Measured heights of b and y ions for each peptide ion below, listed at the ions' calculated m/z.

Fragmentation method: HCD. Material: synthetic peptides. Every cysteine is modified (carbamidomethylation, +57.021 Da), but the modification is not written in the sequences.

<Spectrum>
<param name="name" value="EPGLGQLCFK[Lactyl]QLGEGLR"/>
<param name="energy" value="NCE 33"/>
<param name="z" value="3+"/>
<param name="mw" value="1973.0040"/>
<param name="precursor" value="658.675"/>
<mzs>175.119 227.103 266.148 284.124 288.203 386.719 397.208 454.230 531.289 582.288 772.431</mzs>
<intensities>32 4 2 5 28 4 2 3 32 2 100</intensities>
<annotation>"y1" "b2" "y5++" "b3" "y2" "y7++" "b4" "b5" "y5" "b6" "y7"</annotation>
</Spectrum>

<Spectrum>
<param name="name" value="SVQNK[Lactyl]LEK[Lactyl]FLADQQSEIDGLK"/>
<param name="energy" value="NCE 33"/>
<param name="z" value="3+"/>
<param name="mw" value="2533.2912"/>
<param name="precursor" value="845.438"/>
<mzs>147.113 159.113 187.108 260.197 315.166 317.218 429.209 432.245 536.288 545.329 629.325 674.372 742.409 761.404 871.452 889.463 1017.521 1053.552 1071.568 1132.548 1203.585 1218.636 1316.669 1331.721 1463.738</mzs>
<intensities>29 28 12 6 26 41 11 45 23 29 39 22 15 72 40 52 27 13 30 79 100 66 30 19 14</intensities>
<annotation>"y1" "y3++" "b2" "y2" "b3" "y3" "b4" "y4" "b8++" "y5" "b5" "y6" "b6" "y7" "b7" "y8" "y9" "y17++" "b8" "y10" "y11" "b9" "y12" "b10" "y13"</annotation>
</Spectrum>

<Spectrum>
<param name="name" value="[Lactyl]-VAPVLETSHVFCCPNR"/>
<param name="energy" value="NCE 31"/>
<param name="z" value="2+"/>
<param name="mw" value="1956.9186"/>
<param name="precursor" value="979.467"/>
<mzs>172.097 175.119 243.134 289.162 340.187 386.215 439.255 545.240 552.339 681.382 706.276 782.429 893.922 1006.520 1105.589 1176.504 1252.657 1786.836</mzs>
<intensities>79 56 62 1 84 29 100 1 23 12 1 1 14 10 4 1 9 6</intensities>
<annotation>"b1" "y1" "b2" "y2" "b3" "y3" "b4" "y8++" "b5" "b6" "y5" "b7" "y15++" "b9" "b10" "y9" "b11" "y15"</annotation>
</Spectrum>